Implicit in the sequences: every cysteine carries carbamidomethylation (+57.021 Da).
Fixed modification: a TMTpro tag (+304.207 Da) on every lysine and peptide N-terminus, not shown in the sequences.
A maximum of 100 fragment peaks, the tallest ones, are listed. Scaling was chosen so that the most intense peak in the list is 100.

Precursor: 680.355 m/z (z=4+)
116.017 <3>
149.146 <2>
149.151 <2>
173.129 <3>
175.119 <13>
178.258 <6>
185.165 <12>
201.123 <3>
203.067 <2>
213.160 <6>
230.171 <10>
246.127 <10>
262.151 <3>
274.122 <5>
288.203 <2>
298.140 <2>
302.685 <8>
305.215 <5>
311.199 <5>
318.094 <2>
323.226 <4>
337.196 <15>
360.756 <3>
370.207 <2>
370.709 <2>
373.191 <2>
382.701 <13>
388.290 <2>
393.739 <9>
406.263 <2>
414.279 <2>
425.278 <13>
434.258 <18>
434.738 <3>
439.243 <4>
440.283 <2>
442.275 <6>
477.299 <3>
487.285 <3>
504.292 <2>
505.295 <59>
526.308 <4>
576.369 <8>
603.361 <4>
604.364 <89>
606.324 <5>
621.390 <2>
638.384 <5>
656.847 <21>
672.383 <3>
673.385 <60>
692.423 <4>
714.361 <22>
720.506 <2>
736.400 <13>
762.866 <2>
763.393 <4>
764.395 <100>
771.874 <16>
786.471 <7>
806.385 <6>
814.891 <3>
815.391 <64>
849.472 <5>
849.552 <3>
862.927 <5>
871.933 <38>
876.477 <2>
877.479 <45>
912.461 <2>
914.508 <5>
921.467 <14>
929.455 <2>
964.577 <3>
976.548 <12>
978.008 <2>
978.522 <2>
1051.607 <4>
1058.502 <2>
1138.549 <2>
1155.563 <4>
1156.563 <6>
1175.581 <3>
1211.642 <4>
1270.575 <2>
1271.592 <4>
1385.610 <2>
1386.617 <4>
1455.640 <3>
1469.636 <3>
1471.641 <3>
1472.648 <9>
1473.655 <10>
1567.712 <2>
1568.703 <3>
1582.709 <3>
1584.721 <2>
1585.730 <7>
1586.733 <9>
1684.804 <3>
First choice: EAVCIVLSDDTCSDEKIR
Conf.: high
Runners-up: none
Elemental formula: C101[13C]14H194N26[15N]4O40S2
Calculated mass: 2717.3861 Da
Bond coverage: 17 of 17
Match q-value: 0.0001
Protein: Transitional endoplasmic reticulum ATPase (Vcp, Q01853)
Organism: Mus musculus
Order taken from the database: none
Peaks accounted for: LS-CO internal (173.129) | y1 (175.119) | IV-CO internal (185.165) | LS internal (201.123) | SD internal (203.067) | IV internal (213.160) | CI-CO internal (246.127) | CI internal (274.122) | y2 (288.203) | intact tag (305.215) | SDD internal (318.094) | y3++ (360.756) | VCI internal (373.191) | a1 (406.263) | y4++ (425.278) | b1 (434.258) | a2 (477.299) | b2-H2O (487.285) | b2 (505.295) | y6++ (526.308) | a3 (576.369) | b3 (604.364) | y7++ (606.324) | y8++ (656.847) | y9++ (714.361) | y3 (720.506) | a4 (736.400) | y10-H2O++ (762.866) | b4 (764.395) | y10++ (771.874) | y11-H2O++ (806.385) | y11++ (815.391) | y4 (849.552) | y12-H2O++ (862.927) | y12++ (871.933) | b5 (877.479) | y13-H2O++ (912.461) | y13++ (921.467) | y5 (964.577) | b6 (976.548) | y14++ (978.008) | y6 (1051.607) | y7 (1211.642)

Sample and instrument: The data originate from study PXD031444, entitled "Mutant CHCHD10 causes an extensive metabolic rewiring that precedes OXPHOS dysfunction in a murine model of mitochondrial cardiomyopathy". organism=Mus musculus. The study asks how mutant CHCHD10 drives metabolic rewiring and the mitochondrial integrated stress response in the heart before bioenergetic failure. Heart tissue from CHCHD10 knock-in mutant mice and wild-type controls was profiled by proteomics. Sample conditions: material: heart. The proteins were cleaved with trypsin. Run on Orbitrap Fusion Lumos, fragmented with HCD.